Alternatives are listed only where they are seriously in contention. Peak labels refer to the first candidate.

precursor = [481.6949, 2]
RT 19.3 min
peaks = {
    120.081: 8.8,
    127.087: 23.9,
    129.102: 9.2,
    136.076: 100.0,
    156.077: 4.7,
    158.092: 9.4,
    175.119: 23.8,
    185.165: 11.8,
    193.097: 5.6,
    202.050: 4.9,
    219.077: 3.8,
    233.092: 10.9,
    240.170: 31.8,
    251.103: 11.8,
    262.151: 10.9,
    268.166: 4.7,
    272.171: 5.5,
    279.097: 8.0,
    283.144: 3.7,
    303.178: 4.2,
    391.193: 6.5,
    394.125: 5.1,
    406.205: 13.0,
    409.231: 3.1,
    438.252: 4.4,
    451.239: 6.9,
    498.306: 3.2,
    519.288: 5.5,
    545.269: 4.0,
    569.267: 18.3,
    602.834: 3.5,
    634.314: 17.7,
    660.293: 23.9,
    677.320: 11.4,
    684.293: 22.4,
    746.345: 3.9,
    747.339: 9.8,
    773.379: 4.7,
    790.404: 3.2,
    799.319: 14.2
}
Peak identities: 175.119 = y1 +R, 406.205 = y4 +SSG, 569.267 = y5 +Y, 684.293 = y6 +D, 799.319 = y7 +D, 279.097 = b2 +YD, 394.125 = b3 +D, 158.092 = y1-NH3, 251.103 = a2, 136.076 = immonium Y
Hits:
#1 YDDYSSGR: very high
Chemical formula: C40H55N11O17; Calculated mass: 961.3777 Da; Explained intensity: 47%; Bond coverage: 5 of 7; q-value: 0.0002; Protein match: RNA helicase (PTSG_11191, F2USP3); Protein positions: 4-11; Protein's organism: Salpingoeca rosetta

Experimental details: Protease: trypsin.